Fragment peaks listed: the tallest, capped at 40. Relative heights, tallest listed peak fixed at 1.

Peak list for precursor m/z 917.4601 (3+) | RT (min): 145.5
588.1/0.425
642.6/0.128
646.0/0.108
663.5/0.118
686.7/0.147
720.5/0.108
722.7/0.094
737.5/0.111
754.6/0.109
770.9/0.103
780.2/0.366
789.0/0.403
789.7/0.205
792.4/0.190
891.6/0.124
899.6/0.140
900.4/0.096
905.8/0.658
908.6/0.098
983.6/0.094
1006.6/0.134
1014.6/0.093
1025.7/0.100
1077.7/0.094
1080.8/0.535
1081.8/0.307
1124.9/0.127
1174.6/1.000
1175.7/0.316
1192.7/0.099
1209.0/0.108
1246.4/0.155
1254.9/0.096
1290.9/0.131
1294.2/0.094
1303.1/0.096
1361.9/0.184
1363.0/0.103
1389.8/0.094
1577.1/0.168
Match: ELLNTLADH[Carbamidomethyl]LLANTPADVEEAMGQK
Match probability: 0.20
Close rivals: [Carbamidomethyl]-ELLNTLADHLLANTPADVEEAMGQK (confidence 0.15)
The doubt is over which residue is modified.
Observed mass: 2749.358 Da
Interpreted peaks (first sequence): y11 (1174.6) | y11(2+) (588.1) | b14(2+) (789.0) | b14-H2O(2+) (780.2) | y11+i (1175.7) | y7 (792.4) | b12 (1361.9) | b14 (1577.1) | y13-H2O(2+) (686.7) | y9 (1006.6) | b11 (1290.9) | y8 (891.6) | y6 (663.5) | b7-H2O (737.5) | b11(2+) (646.0) | b12+i (1363.0) | b24(2+) (1303.1) | y23(2+) (1254.9) | y13 (1389.8) | y10 (1077.7)

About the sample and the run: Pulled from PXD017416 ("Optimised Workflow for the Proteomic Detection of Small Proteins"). Species sampled: Bacillus subtilis subsp. subtilis str. 168. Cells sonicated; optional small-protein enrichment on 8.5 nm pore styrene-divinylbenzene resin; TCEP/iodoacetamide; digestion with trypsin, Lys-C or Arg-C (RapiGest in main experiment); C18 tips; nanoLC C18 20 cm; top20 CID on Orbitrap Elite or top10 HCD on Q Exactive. Experimental condition: strain: 168 trp+; material: cells; extract: trypsin digest; method: LTQ Orbitrap Elite, CID. Peptides were produced with trypsin as the protease. Note that fragmentation was by CID. Low-resolution MS/MS; allow 0.5 m/z on fragment masses.